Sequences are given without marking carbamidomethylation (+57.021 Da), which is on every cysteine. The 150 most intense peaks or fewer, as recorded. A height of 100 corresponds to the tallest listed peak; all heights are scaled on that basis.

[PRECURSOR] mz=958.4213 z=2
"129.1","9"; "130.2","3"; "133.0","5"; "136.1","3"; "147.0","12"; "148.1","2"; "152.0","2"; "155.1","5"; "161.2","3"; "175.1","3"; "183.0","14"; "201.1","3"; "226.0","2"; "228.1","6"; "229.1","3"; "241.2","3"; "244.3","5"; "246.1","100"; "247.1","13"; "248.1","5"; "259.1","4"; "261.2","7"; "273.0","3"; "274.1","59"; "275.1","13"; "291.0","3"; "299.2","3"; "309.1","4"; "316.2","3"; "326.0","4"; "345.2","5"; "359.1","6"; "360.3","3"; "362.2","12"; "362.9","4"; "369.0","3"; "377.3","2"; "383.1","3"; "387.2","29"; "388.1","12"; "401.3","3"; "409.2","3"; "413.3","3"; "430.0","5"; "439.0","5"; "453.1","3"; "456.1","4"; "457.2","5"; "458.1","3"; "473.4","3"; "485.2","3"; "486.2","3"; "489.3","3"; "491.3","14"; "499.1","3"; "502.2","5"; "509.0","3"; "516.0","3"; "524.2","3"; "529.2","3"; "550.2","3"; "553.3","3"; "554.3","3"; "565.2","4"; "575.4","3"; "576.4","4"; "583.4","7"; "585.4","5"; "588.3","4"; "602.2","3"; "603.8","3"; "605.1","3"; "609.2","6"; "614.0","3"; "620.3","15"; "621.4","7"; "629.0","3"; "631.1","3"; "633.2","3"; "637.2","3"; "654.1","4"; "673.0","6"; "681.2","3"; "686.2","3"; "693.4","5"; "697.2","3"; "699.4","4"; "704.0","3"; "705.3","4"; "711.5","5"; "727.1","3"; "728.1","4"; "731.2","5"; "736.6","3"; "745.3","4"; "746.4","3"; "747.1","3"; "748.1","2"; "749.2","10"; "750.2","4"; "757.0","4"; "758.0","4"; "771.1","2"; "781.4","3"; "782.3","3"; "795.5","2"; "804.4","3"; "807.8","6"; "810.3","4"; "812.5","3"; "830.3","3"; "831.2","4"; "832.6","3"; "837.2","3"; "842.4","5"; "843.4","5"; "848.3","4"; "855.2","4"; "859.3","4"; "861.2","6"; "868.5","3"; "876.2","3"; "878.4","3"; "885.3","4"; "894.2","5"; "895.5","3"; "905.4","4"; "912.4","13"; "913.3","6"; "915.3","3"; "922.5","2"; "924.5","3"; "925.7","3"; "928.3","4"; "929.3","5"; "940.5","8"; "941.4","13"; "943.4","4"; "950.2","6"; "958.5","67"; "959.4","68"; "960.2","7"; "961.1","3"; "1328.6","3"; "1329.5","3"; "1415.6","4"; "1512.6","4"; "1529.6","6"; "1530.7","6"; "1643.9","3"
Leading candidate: CLINSGNGSTYEEETNK
Probability correct: 99%
Chemical formula: C77H122N22O33S
Error: +0.8 ppm
Intensity explained: 36%
Backbone bonds with an ion: 11 of 16
Residues whose order the peaks leave open: C1-L2, G6-T10
Assigned peaks:
a2: 246.1
b2: 274.1
b3: 387.2
y5: 620.3
y4: 491.3
y7: 912.4
y1: 147.0
y3: 362.2
y6: 749.2
y1-H2O: 129.1
y2: 261.2
y5 13C: 621.4
y14 13C: 1530.7
a3: 359.1
y7 13C: 913.3
y14: 1529.6
a1: 133.0
y3-NH3: 345.2
y13: 1415.6
y14-NH3: 1512.6
y6 13C: 750.2
b9-H2O: 885.3
b5: 588.3
y5-H2O: 602.2
y12: 1328.6
imm(Y): 136.1
y12 13C: 1329.5

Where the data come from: Proteolysis was carried out with trypsin. Fragmentation was carried out by HCD. Fragment tolerance: 0.5 m/z.